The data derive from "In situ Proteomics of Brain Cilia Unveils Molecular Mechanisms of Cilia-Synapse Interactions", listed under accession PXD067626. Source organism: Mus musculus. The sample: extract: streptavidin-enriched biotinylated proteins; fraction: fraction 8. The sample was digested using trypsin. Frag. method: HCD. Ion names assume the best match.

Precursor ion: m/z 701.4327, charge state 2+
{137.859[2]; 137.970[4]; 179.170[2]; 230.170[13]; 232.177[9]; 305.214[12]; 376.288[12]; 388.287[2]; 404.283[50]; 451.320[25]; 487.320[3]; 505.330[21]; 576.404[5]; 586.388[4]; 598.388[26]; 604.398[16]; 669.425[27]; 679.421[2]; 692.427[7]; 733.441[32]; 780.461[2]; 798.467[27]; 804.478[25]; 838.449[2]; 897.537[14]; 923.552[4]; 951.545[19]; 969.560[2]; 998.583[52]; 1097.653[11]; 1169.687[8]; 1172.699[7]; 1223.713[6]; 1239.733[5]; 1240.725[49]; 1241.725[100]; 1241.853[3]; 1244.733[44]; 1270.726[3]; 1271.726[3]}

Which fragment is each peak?
- 451.320: y(1) +K(+304.21)
- 598.388: y(2) +F
- 669.425: y(3) +A
- 798.467: y(4) +E
- 897.537: y(5) +V
- 998.583: y(6) +T
- 404.283: b(1) +(+304.21)-V
- 505.330: b(2) +T
- 604.398: b(3) +V
- 733.441: b(4) +E
- 804.478: b(5) +A
- 951.545: b(6) +F
- 780.461: y(4)-H2O
- 487.320: b(2)-H2O
- 586.388: b(3)-H2O
- 376.288: a(1)
- 576.404: a(3)
- 923.552: a(6)
- 692.427: p-H2O++
- 305.214: tag ion

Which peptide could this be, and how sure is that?
1) (+304.21)-VTVEAFK(+304.21) | almost certain

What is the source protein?
Proteasome assembly chaperone 1 (Psmg1, Q9JK23), residues 246 to 252.

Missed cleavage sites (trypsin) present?
It has none.